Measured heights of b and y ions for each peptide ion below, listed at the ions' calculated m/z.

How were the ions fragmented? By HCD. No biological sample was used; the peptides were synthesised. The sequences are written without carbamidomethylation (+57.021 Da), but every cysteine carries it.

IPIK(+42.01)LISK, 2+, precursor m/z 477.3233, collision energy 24
147.113 <1> [y1+]
211.144 <4> [b2+]
234.145 <2> [y2+]
372.255 <2> [y6++]
420.781 <100> [y7++]
460.313 <1> [y4+]
494.334 <2> [b4+]
607.418 <2> [b5+]
630.419 <5> [y5+]
720.502 <1> [b6+]
743.503 <9> [y6+]
840.555 <16> [y7+]

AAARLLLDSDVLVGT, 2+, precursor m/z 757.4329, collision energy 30
120.066 <7> [y1+]
143.081 <2> [b2+]
177.087 <10> [y2+]
276.155 <12> [y3+]
370.220 <3> [b4+]
389.239 <5> [y4+]
412.753 <7> [b8++]
456.269 <3> [b9++]
483.304 <4> [b5+]
513.783 <74> [b10++]
563.317 <33> [b11++]
596.388 <18> [b6+]
619.859 <8> [b12++]
669.393 <1> [b13++]
709.472 <17> [b7+]
824.499 <18> [b8+]
911.531 <4> [b9+]
1026.558 <97> [b10+]
1125.626 <100> [b11+]
1238.710 <76> [b12+]
1337.779 <12> [b13+]

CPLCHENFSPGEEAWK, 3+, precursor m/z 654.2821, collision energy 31
147.113 <14> [y1+]
258.091 <4> [b2+]
333.192 <10> [y2+]
334.636 <5> [b5++]
371.175 <10> [b3+]
399.157 <9> [b6++]
404.229 <9> [y3+]
408.698 <48> [y7++]
452.214 <5> [y8++]
456.179 <33> [b7++]
529.713 <17> [b8++]
531.205 <1> [b4+]
533.272 <7> [y4+]
573.229 <12> [b9++]
650.266 <1> [b11++]
662.314 <4> [y5+]
668.264 <7> [b5+]
715.820 <3> [y12++]
719.336 <19> [y6+]
779.308 <4> [b13++]
795.836 <6> [y13++]
797.307 <7> [b6+]
816.389 <100> [y7+]
852.378 <5> [y14++]
900.904 <9> [y15++]
903.421 <21> [y8+]
911.350 <9> [b7+]
1050.489 <5> [y9+]
1058.418 <5> [b8+]
1145.450 <6> [b9+]
1164.532 <5> [y10+]
1293.575 <1> [y11+]

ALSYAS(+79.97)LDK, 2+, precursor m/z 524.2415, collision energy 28
147.113 <14> [y1+]
185.128 <45> [b2+]
262.140 <3> [y2+]
272.160 <11> [b3+]
375.224 <5> [y3+]
432.181 <5> [y7++]
488.723 <5> [y8++]
542.222 <5> [y4+]
613.259 <11> [y5+]
776.323 <17> [y6+]
863.355 <100> [y7+]
976.439 <4> [y8+]

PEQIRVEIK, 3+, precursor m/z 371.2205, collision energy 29
147.113 <100> [y1+]
227.103 <33> [b2+]
260.197 <63> [y2+]
312.677 <32> [b5++]
355.161 <15> [b3+]
362.211 <14> [b6++]
379.250 <9> [y6++]
389.239 <2> [y3+]
426.732 <74> [b7++]
443.279 <31> [y7++]
483.274 <4> [b8++]
488.308 <3> [y4+]
507.801 <78> [y8++]
624.346 <3> [b5+]
644.409 <7> [y5+]
723.415 <4> [b6+]
757.493 <17> [y6+]
852.457 <38> [b7+]

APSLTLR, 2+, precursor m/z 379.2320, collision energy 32
169.097 <9> [b2+]
175.119 <13> [y1+]
256.129 <2> [b3+]
288.203 <4> [y2+]
343.713 <26> [y6++]
389.251 <18> [y3+]
502.335 <25> [y4+]
589.367 <100> [y5+]
686.420 <12> [y6+]

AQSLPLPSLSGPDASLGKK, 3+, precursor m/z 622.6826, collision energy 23
200.103 <29> [b2+]
287.135 <11> [b3+]
400.219 <5> [b4+]
436.745 <1> [y9++]
480.261 <1> [y10++]
603.382 <1> [y6+]
628.846 <21> [y13++]
685.388 <2> [y14++]
733.914 <100> [y15++]
790.456 <15> [y16++]
815.462 <2> [y8+]
833.972 <93> [y17++]
872.484 <3> [y9+]
959.516 <3> [y10+]
1256.684 <4> [y13+]

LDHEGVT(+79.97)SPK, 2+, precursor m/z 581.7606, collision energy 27
147.113 <25> [y1+]
244.166 <84> [y2+]
331.198 <53> [y3+]
366.177 <71> [b3+]
467.705 <100> [y8++]
495.220 <62> [b4+]
525.219 <29> [y9++]
651.310 <38> [b6+]
668.302 <39> [y6+]